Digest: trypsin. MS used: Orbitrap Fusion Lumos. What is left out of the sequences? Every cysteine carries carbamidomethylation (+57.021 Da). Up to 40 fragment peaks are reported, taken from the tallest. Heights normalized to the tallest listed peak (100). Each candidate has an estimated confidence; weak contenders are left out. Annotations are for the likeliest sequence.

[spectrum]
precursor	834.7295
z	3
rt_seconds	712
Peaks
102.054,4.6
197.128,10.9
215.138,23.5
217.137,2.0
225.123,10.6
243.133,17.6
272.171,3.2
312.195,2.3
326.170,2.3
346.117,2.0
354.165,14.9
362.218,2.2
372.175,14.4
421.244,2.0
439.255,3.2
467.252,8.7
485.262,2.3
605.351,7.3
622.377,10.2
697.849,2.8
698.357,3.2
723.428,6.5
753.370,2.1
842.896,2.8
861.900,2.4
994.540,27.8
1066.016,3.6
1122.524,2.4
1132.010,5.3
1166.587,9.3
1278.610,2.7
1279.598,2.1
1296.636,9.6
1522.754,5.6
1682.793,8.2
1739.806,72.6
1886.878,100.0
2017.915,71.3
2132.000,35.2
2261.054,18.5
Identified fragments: 272.171 y2 +PR, 622.377 y5 +PPR, 723.428 y6 +T, 362.218 y6²⁺, 994.540 y9 +AAE, 1166.587 y11 +GD, 697.849 y13²⁺ +VE, 1522.754 y14 +Q, 1682.793 y15 +C, 1739.806 y16 +G, 1886.878 y17 +F, 2017.915 y18 +M, 243.133 b2 +EL, 372.175 b3 +E, 485.262 b4 +L, 605.351 y5-NH3, 1278.610 y12-NH3, 753.370 y14-NH3²⁺, 861.900 y16-NH3²⁺, 225.123 b2-H2O, 354.165 b3-H2O, 467.252 b4-H2O, 102.054 a1, 215.138 a2, 346.117 internal GCQ, 698.357 y13²⁺ M+1
Proposed sequence: ELELMFGCQVEGDAAETPPRPR
P(correct): 99%
Formula: C106H168N30O36S2
Matched intensity: 81%
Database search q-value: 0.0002
Precursor neutral mass: 2501.167 Da
Order not shown by the fragments: E1-L2, V10-E11, G12-D13, A14-E16, P18-R20, P21-R22